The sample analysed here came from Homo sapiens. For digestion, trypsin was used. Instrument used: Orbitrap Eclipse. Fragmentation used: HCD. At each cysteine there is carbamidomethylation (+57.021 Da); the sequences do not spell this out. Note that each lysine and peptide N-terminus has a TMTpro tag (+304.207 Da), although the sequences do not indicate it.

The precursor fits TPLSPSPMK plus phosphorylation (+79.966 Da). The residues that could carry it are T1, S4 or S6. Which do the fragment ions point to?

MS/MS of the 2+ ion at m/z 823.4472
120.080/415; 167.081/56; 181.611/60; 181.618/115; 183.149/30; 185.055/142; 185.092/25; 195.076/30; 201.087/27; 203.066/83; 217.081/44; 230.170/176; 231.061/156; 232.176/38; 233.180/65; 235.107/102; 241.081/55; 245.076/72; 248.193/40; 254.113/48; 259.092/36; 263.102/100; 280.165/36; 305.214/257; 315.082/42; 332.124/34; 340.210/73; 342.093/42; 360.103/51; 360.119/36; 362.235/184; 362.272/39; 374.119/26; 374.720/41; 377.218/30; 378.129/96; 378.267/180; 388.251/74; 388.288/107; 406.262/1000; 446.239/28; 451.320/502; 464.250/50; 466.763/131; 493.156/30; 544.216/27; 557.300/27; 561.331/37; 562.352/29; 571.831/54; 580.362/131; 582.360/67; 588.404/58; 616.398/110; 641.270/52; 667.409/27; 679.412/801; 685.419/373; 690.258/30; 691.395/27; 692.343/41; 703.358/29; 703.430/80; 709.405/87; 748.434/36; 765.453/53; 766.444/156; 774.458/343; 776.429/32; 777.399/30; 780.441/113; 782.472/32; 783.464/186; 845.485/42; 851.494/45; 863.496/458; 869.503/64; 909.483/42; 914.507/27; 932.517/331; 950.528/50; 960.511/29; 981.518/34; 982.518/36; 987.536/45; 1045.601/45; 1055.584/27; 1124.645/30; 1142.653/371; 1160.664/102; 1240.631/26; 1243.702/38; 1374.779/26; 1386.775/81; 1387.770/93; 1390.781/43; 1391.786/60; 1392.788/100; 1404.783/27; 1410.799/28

Ion(s) y4 at 766.444 and y5 at 863.496: match for S4, no match for S6. Compatible with b1 at 406.262, b3 at 616.398 and y8 at 1240.631: S4. Not compatible: T1. S4 carries the modification: TPLS[+79.9663]PSPMK.

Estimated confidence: almost certain
Annotation: 167.081 internal PS-H2O; 185.092 internal PS; 305.214 tag ion; 374.720 y4-H2O 2+; 378.267 a1; 406.262 b1; 451.320 y1; 466.763 y6-H3PO4 2+; 571.831 y8-H3PO4 2+; 582.360 y2; 588.404 a3; 616.398 b3; 679.412 y3; 685.419 b4-H3PO4; 748.434 y4-H2O; 766.444 y4; 774.458 precursor-H3PO4 2+; 782.472 b5-H3PO4; 845.485 y5-H2O; 863.496 y5; 869.503 b6-H3PO4; 932.517 y6-H3PO4; 1045.601 y7-H3PO4; 1142.653 y8-H3PO4; 1240.631 y8